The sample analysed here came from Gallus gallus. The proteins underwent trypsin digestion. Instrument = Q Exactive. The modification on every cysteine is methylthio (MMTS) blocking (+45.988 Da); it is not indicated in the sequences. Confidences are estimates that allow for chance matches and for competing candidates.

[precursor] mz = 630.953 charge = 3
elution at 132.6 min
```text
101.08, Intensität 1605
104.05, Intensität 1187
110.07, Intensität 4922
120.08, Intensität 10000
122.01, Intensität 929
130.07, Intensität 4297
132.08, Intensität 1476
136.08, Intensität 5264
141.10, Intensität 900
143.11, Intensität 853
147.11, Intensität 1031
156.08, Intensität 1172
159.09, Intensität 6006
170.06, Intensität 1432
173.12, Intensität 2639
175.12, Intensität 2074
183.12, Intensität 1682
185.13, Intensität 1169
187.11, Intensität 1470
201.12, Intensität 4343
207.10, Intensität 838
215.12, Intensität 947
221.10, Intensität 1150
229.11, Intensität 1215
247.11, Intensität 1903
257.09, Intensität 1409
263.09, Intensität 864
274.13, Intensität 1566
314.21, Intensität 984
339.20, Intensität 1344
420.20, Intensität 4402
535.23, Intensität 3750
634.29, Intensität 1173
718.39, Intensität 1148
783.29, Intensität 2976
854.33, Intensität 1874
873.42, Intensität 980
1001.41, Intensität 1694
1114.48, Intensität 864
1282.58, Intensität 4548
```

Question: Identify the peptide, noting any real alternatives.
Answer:
- WSPTHPALFACVDGMGR, 99%

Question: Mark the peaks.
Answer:
104.05: M immonium
110.07: H immonium
120.08: F immonium
159.09: W immonium
175.12: y_1
185.13: internal AL
420.20: y_4
535.23: y_5
634.29: y_6
783.29: y_7
854.33: y_8
1114.48: y_10
1282.58: y_12

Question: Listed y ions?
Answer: y1, y4, y5, y6, y7, y8, y10 and y12.

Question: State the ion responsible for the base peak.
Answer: m/z 120.08 represents F immonium, namely the immonium ion of phenylalanine.